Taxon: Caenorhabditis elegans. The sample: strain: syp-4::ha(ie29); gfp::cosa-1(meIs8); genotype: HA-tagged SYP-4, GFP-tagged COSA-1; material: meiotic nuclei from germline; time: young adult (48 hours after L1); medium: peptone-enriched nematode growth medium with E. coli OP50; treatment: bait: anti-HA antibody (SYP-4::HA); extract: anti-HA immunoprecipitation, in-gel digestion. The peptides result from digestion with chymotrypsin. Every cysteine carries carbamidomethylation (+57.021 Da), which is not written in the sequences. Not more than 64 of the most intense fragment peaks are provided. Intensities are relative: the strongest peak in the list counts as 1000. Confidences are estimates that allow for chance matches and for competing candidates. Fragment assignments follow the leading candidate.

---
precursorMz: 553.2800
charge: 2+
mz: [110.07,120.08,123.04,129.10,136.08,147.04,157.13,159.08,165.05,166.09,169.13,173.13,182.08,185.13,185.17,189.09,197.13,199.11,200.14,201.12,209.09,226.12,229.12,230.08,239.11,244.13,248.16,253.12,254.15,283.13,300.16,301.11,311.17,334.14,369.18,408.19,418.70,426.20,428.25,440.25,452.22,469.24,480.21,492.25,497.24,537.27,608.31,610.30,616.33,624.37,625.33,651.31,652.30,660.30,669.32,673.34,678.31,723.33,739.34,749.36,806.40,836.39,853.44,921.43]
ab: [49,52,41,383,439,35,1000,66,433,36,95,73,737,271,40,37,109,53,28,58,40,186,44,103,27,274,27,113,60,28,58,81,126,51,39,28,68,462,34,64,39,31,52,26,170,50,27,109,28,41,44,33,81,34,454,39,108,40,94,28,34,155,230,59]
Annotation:
136.08  Imm-Y
157.13  a2
169.13  int PV-CO
182.08  y1
185.13  b2
197.13  int PV
201.12  int ID-CO
229.12  int ID
230.08  int ND
244.13  int DK
253.12  y2
254.15  b5-H2O²⁺
300.16  b3
301.11  int NDA
311.17  int PVN
426.20  int PVND
428.25  b4
440.25  int DKPV
452.22  y8-H2O²⁺
497.24  int PVNDA
624.37  b6
660.30  y6-H2O
678.31  y6
806.40  y7
853.44  b8
921.43  y8
Candidates: {"AIDKPVNDAY": 0.99}
Chemical formula: C49H76N12O17; Theoretical neutral mass: 1104.5451 Da; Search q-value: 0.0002; Neutral mass: 1104.545 Da; Peptide ends: one end was not made by the enzyme